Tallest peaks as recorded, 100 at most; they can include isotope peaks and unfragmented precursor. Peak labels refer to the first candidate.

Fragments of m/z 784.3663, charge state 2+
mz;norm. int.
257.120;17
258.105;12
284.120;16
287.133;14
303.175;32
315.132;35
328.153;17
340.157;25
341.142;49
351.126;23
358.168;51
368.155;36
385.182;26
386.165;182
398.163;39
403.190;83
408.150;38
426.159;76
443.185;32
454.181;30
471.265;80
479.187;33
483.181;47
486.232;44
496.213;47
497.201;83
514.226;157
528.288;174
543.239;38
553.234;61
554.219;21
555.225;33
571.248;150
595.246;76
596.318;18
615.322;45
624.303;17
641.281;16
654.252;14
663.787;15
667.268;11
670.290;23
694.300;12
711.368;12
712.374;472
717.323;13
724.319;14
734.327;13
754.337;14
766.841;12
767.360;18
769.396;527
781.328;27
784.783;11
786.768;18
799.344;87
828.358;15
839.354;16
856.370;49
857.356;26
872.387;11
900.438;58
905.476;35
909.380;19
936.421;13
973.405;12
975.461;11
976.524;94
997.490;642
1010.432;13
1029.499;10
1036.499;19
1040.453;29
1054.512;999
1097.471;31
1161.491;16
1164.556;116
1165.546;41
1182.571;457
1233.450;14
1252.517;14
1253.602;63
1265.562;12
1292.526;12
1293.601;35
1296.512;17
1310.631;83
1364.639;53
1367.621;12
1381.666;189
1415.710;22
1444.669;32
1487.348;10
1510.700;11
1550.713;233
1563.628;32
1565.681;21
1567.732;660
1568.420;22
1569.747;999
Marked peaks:
1054.512	y12
1567.732	p
997.490	y11
769.396	y9
712.374	y8
1182.571	y13
1381.666	y16
386.165	b5
528.288	y6
514.226	b6
571.248	b7
1164.556	y13-18
799.344	b9
1310.631	y15
497.201	b6-17
471.265	y5
1253.602	y14
553.234	b7-18
900.438	y10
1364.639	y16-17
856.370	b10
496.213	b6-18
615.322	y7
486.232	a6
368.155	b5-18
1293.601	y15-17
315.132	b4
303.175	y3
1097.471	b13
1040.453	b12
781.328	b9-18
554.219	b7-17
1036.499	y12-18
287.133	a4
1265.562	b15
258.105	b3
1510.700	y17
Peptide call: GEAGAQGPMGPSGPAGAR, 0.99
Modified residues: none; Formula: C63H102N22O23S; Error: -1.8 ppm; Matched intensity: 68%; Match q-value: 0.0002; Protein match: Collagen alpha-1(II) chain (COL2A1, P02458); Residues: 1089-1106; Species: Homo sapiens; Observed mass: 1566.718 Da; Order not fixed by the main ion series: P14-A15, G16-R18

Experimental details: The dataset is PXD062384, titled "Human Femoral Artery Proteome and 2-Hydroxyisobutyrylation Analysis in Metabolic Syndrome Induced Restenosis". The sample was sourced from Homo sapiens. The study examines how metabolic syndrome relates to restenosis after stenting in peripheral arterial disease, profiling the proteome and lysine 2-hydroxyisobutyrylation (Khib) in human femoral artery tissue. Whole-proteome and Khib-modified peptide analyses were performed on restenotic vessels from patients with and without metabolic syndrome. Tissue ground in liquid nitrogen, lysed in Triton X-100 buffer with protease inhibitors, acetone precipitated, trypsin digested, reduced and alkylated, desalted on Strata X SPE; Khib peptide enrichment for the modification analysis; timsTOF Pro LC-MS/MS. Proteolysis: trypsin. Analysis was carried out on timsTOF Pro. The software merged each recognised isotope cluster into one peak at charge 1.